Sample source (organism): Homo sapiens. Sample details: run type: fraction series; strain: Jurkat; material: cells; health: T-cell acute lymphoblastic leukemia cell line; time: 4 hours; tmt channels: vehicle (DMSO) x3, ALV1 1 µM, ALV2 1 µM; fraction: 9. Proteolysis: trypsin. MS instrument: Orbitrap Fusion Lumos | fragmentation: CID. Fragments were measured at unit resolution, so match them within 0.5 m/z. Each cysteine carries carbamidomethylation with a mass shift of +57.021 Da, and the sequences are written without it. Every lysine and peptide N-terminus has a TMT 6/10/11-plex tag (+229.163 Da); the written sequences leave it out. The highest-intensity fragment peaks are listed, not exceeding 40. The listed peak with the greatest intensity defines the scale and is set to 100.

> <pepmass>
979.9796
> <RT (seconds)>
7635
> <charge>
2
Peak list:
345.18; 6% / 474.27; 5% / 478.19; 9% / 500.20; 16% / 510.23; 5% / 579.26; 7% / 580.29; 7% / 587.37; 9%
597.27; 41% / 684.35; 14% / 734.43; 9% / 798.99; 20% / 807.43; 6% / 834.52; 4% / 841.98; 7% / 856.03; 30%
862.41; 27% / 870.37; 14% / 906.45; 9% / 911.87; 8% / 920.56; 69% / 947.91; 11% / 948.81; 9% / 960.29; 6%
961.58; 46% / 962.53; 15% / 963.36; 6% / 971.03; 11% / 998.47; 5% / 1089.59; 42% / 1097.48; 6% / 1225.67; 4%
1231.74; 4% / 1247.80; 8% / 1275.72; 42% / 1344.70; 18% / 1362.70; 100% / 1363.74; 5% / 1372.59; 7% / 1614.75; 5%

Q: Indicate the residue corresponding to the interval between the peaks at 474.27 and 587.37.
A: Gap: 113.10 | Match: leucine or isoleucine (L/I) | Residue mass: 113.08

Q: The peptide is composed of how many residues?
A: 14 residues in total.

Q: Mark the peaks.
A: b(9) = 1362.70 | b(13)²⁺ = 920.56 | b(6) = 961.58 | b(7) = 1089.59 | b(8) = 1275.72 | y(5) = 597.27 | b(12)²⁺ = 856.03 | b(5) = 862.41 | b(11)²⁺ or y(13)-H2O²⁺ = 798.99 | b(9)-H2O = 1344.70 | y(4) = 500.20 | b(6) M+1 = 962.53 | y(7) = 870.37 | y(6) = 684.35 | prec-H2O²⁺ = 971.03 | b(3) = 587.37 | b(4) = 734.43 | a(8) = 1247.80 | y(5)-H2O = 579.26 | y(11) = 1372.59 | y(9) = 1097.48 | y(8) = 998.47 | b(2) = 474.27 | b(9) M+1 = 1363.74 | y(13) = 1614.75 | y(10) = 1225.67 | a(5) = 834.52

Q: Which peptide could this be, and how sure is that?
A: DEIFQVQWSPHNET [99%]

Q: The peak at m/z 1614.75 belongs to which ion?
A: It is y(13) at m/z 1614.75: the last 13 residues (EIFQVQWSPHNET), charge 1+.